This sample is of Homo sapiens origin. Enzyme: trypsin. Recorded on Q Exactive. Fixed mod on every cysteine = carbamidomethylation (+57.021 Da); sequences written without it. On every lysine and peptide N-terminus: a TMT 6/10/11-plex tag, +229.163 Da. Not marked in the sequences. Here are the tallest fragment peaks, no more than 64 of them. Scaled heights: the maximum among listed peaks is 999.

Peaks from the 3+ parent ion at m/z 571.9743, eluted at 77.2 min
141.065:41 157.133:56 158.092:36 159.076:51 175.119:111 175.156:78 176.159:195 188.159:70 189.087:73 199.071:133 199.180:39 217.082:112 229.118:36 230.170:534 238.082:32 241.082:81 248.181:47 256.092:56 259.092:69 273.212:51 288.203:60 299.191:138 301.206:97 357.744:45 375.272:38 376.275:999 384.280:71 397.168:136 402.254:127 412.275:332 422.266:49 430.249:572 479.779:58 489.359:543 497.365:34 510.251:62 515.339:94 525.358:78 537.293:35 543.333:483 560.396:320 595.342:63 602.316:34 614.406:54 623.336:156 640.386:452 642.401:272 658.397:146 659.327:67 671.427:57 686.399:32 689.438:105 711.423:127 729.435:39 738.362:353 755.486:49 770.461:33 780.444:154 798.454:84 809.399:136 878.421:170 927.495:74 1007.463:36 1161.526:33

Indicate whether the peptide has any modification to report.
Yes, phosphorylation on S1.

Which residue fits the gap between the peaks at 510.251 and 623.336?
For a gap of 113.085, the match is leucine or isoleucine (L/I), with residue mass 113.084.

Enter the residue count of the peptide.
11 residues long.

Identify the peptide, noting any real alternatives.
S[+79.9663]LLDASEEAIK
P(correct): 99%

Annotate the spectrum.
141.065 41 int. AS-H2O
157.133 56 unassigned
158.092 36 unassigned
159.076 51 int. AS
175.119 111 unassigned
175.156 78 unassigned
176.159 195 unassigned
188.159 70 unassigned
189.087 73 int. SE-CO
199.071 133 int. SE-H2O
199.180 39 unassigned
217.082 112 int. SE
229.118 36 int. LD
230.170 534 intact tag
238.082 32 unassigned
241.082 81 int. EE-H2O
248.181 47 unassigned
256.092 56 unassigned
259.092 69 int. EE
273.212 51 unassigned
288.203 60 unassigned
299.191 138 unassigned
301.206 97 unassigned
357.744 45 unassigned
375.272 38 unassigned
376.275 999 y1
384.280 71 unassigned
397.168 136 b1
402.254 127 unassigned
412.275 332 b2-H3PO4
422.266 49 unassigned
430.249 572 unassigned
479.779 58 unassigned
489.359 543 y2
497.365 34 unassigned
510.251 62 b2
515.339 94 unassigned
525.358 78 b3-H3PO4
537.293 35 unassigned
543.333 483 unassigned
560.396 320 y3
595.342 63 a3
602.316 34 unassigned
614.406 54 unassigned
623.336 156 b3
640.386 452 b4-H3PO4
642.401 272 unassigned
658.397 146 unassigned
659.327 67 unassigned
671.427 57 y4-H2O
686.399 32 unassigned
689.438 105 y4
711.423 127 b5-H3PO4
729.435 39 unassigned
738.362 353 b4
755.486 49 unassigned
770.461 33 unassigned
780.444 154 unassigned
798.454 84 b6-H3PO4
809.399 136 b5
878.421 170 b6-H2O
927.495 74 b7-H3PO4
1007.463 36 b7-H2O
1161.526 33 unassigned

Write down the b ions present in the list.
b1, b2, b3, b4 and b5.

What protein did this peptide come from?
Vinculin (VCL, P18206), residues 721 to 731.

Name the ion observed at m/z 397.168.
Ion: b1. m/z: 397.168. Corresponds to the first residue (S), charge 1+.

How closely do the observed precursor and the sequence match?
The mass error is +0.4 ppm, as the calculated m/z is 571.9741.